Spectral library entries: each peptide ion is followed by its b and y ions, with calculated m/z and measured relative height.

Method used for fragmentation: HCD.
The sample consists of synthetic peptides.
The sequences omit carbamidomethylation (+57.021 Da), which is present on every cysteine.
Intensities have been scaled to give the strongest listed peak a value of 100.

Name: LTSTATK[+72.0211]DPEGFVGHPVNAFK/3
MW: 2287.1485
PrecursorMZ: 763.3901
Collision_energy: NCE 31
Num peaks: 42
147.113 36 y1
183.113 1 y3(2+)
215.139 63 b2
294.181 23 y2
302.171 21 b3
365.218 10 y3
406.724 9 y7(2+)
435.235 6 y8(2+)
474.256 13 b5
479.261 15 y4
484.769 3 y9(2+)
494.253 1 b9(2+)
558.303 3 y10(2+)
578.330 5 y5
586.814 12 y11(2+)
587.285 4 b11(2+)
651.336 7 y12(2+)
660.820 1 b12(2+)
675.382 100 y6
699.862 100 y13(2+)
757.375 51 y14(2+)
812.441 20 y7
855.920 2 b16(2+)
857.433 24 y15(2+)
869.463 58 y8
890.447 6 b8
907.957 19 y16(2+)
943.476 15 y17(2+)
962.476 1 b18(2+)
968.531 25 y9
987.499 1 b9
994.000 6 y18(2+)
1037.516 10 y19(2+)
1088.039 1 y20(2+)
1115.600 8 y10
1172.621 25 y11
1173.563 1 b11
1301.664 4 y12
1398.716 54 y13
1419.700 1 b13
1513.743 15 y14
1713.859 2 y15

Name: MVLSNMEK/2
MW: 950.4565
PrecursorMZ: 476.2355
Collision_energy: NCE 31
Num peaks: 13
147.113 17 y1
231.116 42 b2
276.155 10 y2
344.200 2 b3
361.181 1 y6(2+)
407.196 8 y3
431.232 1 b4
521.239 10 y4
545.275 1 b5
608.271 36 y5
676.316 1 b6
721.355 100 y6
820.423 33 y7

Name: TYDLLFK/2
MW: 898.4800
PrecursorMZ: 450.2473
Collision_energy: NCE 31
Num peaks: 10
147.113 61 y1
265.118 19 b2
294.181 57 y2
380.145 11 b3
399.723 1 y6(2+)
407.265 25 y3
493.229 3 b4
520.349 22 y4
635.376 100 y5
798.440 32 y6